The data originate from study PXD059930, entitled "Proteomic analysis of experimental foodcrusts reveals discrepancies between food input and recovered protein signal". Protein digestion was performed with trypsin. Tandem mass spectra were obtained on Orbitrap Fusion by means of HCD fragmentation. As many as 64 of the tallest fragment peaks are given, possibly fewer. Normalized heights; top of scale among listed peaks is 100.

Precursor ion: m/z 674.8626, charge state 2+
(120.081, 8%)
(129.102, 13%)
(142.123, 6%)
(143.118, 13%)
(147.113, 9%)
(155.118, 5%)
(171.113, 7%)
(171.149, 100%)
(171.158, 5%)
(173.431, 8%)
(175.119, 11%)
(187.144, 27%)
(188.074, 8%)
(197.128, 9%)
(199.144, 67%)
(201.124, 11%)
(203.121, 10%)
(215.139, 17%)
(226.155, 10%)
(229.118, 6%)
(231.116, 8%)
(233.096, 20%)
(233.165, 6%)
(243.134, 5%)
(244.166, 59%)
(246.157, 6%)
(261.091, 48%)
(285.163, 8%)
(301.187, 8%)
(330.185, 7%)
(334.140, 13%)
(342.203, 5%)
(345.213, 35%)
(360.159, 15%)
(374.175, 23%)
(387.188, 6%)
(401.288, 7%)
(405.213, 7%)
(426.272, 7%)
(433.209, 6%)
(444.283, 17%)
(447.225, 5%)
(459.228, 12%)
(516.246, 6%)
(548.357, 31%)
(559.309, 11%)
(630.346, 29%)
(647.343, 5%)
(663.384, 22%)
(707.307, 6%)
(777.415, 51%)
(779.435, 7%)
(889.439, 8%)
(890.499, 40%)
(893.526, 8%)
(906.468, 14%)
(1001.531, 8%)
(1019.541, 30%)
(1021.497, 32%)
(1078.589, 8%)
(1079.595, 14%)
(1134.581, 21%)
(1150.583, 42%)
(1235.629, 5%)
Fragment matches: 120.081 Imm-F | 129.102 y1-H2O | 147.113 y1 | 171.149 a2 | 199.144 b2 | 201.124 int. VT | 203.121 int. VM-CO | 215.139 int. EL-CO | 226.155 y2-H2O | 231.116 int. VM | 233.096 int. ME-CO | 243.134 int. EL | 244.166 y2 | 261.091 int. ME | 330.185 b3 | 334.140 int. FAD | 345.213 y3 | 360.159 int. VME | 374.175 int. MEL | 387.188 int. ADVT | 426.272 y4-H2O | 433.209 int. FADV | 444.283 y4 | 447.225 int. LFAD | 459.228 b4 | 559.309 y5 | 630.346 y6 | 777.415 y7 | 890.499 y8 | 1001.531 y9-H2O | 1019.541 y9 | 1150.583 y10
Sequence: VVMELFADVTPK - very high
Elemental formula: C62H101N13O18S
Theoretical neutral mass: 1347.7108 Da
Intensity explained: 69%
Cleavages seen: 10 of 11
Protein match: Peptidyl-prolyl cis-trans isomerase (BVRB_4g095580, A0A0J8BDS6)
Taxon: Beta vulgaris